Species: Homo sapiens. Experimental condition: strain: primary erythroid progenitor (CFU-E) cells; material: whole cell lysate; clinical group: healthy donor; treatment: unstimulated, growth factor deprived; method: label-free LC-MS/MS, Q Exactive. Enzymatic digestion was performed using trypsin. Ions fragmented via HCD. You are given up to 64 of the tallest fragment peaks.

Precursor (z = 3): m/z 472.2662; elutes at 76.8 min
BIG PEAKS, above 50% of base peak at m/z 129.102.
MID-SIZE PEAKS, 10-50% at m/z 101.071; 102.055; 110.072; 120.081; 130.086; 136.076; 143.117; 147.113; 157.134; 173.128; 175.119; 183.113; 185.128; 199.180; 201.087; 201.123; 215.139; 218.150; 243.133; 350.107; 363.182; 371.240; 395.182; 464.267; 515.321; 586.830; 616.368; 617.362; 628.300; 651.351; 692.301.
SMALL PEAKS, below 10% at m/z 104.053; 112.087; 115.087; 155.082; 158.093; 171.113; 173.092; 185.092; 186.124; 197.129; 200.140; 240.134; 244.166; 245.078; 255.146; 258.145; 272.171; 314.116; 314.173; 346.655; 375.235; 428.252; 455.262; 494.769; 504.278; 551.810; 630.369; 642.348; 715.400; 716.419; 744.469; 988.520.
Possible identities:
1. IEALN(+0.98)EKTPSLAK - 99%
Formula: C62H107N15O22 | Calculated monoisotopic mass: 1413.7715 Da | Precursor mass error: +3.7 ppm | Intensity explained: 42% | Bonds covered: 9 of 12 | Protein: Spectrin alpha chain, erythrocytic 1 (SPTA1, P02549) | Protein positions: 1903-1915 | Species: Homo sapiens | Order not fixed by the main ion series: N5-E6, P9-L11
Matched peaks:
- 129.102: y1-H2O
- 215.139: a2
- 147.113: y1
- 586.830: y11++
- 243.133: b2
- 130.086: y1-NH3
- 102.055: imm(E)
- 515.321: y5
- 201.123: y2-NH3
- 651.351: y12++
- 218.150: y2
- 616.368: y6
- 642.348: y12-H2O++
- 494.769: y9++
- 744.469: y7
- 200.140: y2-H2O
- 988.520: y9
- 428.252: y8-H2O++
- 314.173: b3